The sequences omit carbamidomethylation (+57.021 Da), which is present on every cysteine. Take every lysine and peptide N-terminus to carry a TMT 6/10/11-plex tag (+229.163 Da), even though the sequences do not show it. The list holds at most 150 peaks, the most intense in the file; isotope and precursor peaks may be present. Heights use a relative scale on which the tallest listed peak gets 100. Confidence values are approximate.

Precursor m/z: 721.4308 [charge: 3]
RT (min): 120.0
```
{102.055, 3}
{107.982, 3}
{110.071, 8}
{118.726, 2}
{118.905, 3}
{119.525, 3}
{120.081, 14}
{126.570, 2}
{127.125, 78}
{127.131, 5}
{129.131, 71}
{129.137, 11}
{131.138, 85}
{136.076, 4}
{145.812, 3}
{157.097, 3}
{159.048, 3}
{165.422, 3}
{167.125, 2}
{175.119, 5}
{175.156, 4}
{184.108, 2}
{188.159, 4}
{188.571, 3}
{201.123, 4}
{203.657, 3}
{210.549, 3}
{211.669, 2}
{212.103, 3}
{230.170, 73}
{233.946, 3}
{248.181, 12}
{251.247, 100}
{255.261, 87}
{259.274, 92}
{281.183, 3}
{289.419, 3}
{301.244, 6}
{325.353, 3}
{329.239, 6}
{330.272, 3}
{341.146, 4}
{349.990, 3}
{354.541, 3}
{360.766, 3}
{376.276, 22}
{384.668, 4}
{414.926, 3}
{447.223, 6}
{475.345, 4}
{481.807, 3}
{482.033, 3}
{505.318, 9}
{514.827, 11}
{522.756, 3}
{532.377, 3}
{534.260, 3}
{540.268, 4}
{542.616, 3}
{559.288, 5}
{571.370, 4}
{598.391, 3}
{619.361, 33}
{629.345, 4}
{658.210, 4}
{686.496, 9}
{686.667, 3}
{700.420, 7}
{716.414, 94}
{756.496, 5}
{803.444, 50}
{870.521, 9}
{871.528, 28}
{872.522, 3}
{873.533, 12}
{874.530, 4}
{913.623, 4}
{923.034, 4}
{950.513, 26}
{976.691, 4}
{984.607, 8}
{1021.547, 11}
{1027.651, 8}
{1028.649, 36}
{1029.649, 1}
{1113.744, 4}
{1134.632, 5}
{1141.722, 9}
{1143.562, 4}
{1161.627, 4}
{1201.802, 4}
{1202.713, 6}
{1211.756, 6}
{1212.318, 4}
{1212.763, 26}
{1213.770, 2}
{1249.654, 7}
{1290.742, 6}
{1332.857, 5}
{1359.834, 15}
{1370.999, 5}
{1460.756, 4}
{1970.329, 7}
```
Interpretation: VKVQDLAFSPNEK
How sure: very strong, 99%
Mods: only the fixed ones | Calculated mass: 2161.2715 Da | Bonds covered: 11 of 12 | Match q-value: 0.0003 | Precursor neutral mass: 2161.271 Da
Peak annotations:
m/z 716.41: y(4)
m/z 131.14: reporter ion
m/z 127.13: reporter ion
m/z 230.17: intact tag
m/z 129.13: reporter ion
m/z 803.44: y(5)
m/z 1028.65: b(5)
m/z 619.36: y(3)
m/z 1212.76: b(7)
m/z 950.51: y(6)
m/z 376.28: y(1)
m/z 1359.83: b(8)
m/z 120.08: immonium F
m/z 1021.55: y(7)
m/z 129.14: reporter ion
m/z 514.83: b(5)^2
m/z 686.50: b(2)
m/z 1141.72: b(6)
m/z 505.32: y(2)
m/z 700.42: KVQD internal
m/z 1249.65: y(9)
m/z 329.24: b(1)
m/z 447.22: DLAF internal
m/z 301.24: a(1)
m/z 127.13: reporter ion
m/z 1134.63: y(8)
m/z 1113.74: a(6)
m/z 571.37: b(6)^2
m/z 913.62: b(4)
m/z 341.15: PNE internal
m/z 102.06: immonium E
m/z 1213.77: b(7) M+1
m/z 1029.65: b(5) M+1

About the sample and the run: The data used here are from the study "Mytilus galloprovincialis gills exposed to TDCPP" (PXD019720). Species of origin: Mytilus galloprovincialis. The peptides come from proteins digested with trypsin. For these measurements the instrument was LTQ Orbitrap Elite.